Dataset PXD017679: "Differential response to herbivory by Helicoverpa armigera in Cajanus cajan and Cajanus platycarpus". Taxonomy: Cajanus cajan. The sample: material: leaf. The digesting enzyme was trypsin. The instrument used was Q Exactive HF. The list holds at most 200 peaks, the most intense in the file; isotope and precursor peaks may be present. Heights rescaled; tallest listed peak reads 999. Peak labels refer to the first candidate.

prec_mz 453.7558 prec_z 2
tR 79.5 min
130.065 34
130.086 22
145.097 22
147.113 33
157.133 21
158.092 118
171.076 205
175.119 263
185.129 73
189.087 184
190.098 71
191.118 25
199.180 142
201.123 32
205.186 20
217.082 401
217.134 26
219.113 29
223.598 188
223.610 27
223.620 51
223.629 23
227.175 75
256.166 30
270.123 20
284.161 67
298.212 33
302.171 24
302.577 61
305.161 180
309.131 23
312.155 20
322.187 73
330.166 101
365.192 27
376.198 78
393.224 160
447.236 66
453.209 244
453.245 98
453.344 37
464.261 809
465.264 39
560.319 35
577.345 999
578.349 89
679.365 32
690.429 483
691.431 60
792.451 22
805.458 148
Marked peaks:
y1: 175.119
y5: 577.345
y7: 805.458
b2: 201.123
b3: 330.166
y1-NH3: 158.092
y5-NH3: 560.319
b3-H2O: 312.155
a3: 302.171
y5 iso1: 578.349
Ranking:
#1 TVEAFIAR [likely, 70%]
#2 TVEAIFAR [long shot, 5%]
The order of two neighbouring residues is in doubt.
Observed mass: 905.497 Da